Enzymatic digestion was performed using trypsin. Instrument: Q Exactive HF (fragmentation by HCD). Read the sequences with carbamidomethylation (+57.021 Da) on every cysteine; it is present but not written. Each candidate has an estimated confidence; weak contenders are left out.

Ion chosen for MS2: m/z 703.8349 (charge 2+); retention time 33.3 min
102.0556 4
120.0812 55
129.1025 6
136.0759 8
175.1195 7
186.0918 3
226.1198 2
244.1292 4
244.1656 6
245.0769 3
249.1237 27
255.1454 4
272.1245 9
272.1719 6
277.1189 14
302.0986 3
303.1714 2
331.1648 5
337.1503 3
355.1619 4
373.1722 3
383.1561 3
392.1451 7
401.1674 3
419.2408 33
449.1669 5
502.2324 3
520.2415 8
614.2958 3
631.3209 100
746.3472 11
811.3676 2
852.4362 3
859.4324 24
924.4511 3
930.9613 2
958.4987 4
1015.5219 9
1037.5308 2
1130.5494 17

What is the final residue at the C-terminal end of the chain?
Arginine, i.e. R.

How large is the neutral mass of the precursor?
The m/z less the proton mass (1.00728), all multiplied by 2, is 1405.655 Da.

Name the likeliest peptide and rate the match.
FEDGVLDPDFPR
Estimated confidence: 99%
Next best: nothing close

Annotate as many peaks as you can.
102.0556 -> E immonium | 120.0812 -> F immonium | 175.1195 -> y1+ | 245.0769 -> int. ED | 249.1237 -> a2+ | 255.1454 -> y2-NH3+ | 272.1245 -> int. DGV | 272.1719 -> y2+ | 277.1189 -> b2+ | 302.0986 -> int. EDG | 392.1451 -> b3+ | 401.1674 -> int. EDGV | 419.2408 -> y3+ | 449.1669 -> b4+ | 614.2958 -> y5-NH3+ | 631.3209 -> y5+ | 746.3472 -> y6+ | 859.4324 -> y7+ | 958.4987 -> y8+ | 1015.5219 -> y9+ | 1130.5494 -> y10+